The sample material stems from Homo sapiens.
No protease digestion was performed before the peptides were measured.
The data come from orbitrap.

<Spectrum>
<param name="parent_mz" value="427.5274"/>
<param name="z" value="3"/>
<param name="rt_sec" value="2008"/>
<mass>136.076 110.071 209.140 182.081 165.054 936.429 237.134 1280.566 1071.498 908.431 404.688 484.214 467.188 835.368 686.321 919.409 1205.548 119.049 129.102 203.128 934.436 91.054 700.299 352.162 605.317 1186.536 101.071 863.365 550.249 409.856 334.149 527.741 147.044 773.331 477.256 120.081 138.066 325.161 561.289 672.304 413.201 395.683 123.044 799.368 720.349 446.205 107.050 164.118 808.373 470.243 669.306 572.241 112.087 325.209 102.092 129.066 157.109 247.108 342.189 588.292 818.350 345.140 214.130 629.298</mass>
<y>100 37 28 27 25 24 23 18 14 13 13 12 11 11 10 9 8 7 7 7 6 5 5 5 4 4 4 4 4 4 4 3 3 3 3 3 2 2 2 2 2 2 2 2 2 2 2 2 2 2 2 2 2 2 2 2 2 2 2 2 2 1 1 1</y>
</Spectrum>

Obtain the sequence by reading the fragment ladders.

Neutral mass 1279.560 Da (precursor m/z 427.5274, 3+).

y ladder, starting at 19.018 for water plus a proton, read from the C-terminus:
y1 182.081: +163.063 = Y
y2 345.140: +163.059 = Y
y4 629.298: +284.158 = a gap that could be Q + R
y5 686.321: +57.023 = G
From the end of the y ladder to the whole peptide (MH+): 594.25 = a gap (residues unknown)

b series, reading in from the N-terminus, initial value a proton (1.007):
b2 237.134: +236.127 = a gap that could be H + V
b3 352.162: +115.028 = D
b4 467.188: +115.026 = D
b? 808.373: +341.185 = a gap (residues unknown)
b? 936.429: +128.056 = Q
From the final b ion to the full peptide (MH+, water subtracted): 326.13 = possibly Y + Y

Joining the ladders at b 467.188 and y 686.321: 128.07 = Q
Joining the ladders at b 808.373 and y 629.298: 156.10 = R

Result: [236.127]DDQGRQYY, incomplete where a mass is shown.

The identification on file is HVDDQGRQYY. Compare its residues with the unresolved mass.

The gap of 236.127 is HV, calculated 236.127.
Peptide mass: 1279.558 Da (calculated).

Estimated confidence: high, 99%
Peak assignments:
immonium Q	101.071
immonium H	110.071
immonium R-NH3	112.087
immonium Y	136.076
y1	182.081
a2	209.140
internal GR	214.130
b2	237.134
b3-H2O	334.149
internal QGR	342.189
y2	345.140
b3	352.162
b7-H2O^2	395.683
b7^2	404.688
b4	467.188
internal QGRQ	470.243
b9^2	550.249
y4	629.298
y5-NH3	669.306
y5	686.321
b7	808.373
a8	908.431
b8-NH3	919.409
b8	936.429
precursor	1280.566